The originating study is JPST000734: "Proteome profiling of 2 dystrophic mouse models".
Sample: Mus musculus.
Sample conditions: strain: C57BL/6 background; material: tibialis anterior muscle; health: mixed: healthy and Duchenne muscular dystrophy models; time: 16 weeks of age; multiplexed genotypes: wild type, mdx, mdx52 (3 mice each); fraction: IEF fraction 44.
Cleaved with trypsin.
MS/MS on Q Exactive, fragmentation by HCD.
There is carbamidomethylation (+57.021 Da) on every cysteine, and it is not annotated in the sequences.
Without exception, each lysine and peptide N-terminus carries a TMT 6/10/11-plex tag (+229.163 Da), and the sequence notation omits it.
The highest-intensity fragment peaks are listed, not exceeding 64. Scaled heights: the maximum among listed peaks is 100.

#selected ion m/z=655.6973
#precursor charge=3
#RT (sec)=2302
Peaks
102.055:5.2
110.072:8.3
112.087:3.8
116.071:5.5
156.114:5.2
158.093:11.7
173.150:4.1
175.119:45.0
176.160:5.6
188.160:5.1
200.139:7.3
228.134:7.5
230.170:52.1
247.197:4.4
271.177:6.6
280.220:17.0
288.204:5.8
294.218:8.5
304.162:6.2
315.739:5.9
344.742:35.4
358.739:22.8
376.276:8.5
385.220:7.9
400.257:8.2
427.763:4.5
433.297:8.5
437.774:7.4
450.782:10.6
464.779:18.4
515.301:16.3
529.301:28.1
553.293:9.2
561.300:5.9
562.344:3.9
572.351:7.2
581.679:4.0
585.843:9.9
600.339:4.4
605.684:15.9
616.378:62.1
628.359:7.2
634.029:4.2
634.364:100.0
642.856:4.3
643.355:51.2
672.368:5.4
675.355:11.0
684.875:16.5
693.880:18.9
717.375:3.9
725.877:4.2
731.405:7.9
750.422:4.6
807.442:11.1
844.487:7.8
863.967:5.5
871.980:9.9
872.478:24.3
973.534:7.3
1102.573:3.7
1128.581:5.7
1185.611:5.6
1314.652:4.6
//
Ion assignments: 175.119 y1 +R | 288.204 y2 +I | 616.378 y5 +TLN | 731.405 y6 +D | 844.487 y7 +L | 973.534 y8 +E | 1102.573 y9 +E | 294.218 b1²⁺ +K | 358.739 b2²⁺ +E | 561.300 b5²⁺ +M[Oxidation]EE | 675.355 b7²⁺ +LD | 725.877 b8²⁺ +T | 158.093 y1-NH3 | 271.177 y2-NH3 | 385.220 y3-NH3 | 1185.611 y10-CH4SO | 1314.652 y11-CH4SO | 634.364 prec-CH4SO³⁺ | 102.055 immonium E | 112.087 immonium R-NH3 | 230.170 whole tag
Sequences that fit:
  KEM[Oxidation]EELDTLNIR | 0.99
PTMs: oxidation on M3; Elemental formula: C78[13C]8H147N19[15N]2O28S; Monoisotopic mass: 1964.0654 Da; Error: +2.4 ppm; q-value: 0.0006; Protein: DDB1- and CUL4-associated factor 6 (Dcaf6, Q9DC22); Location: 710-721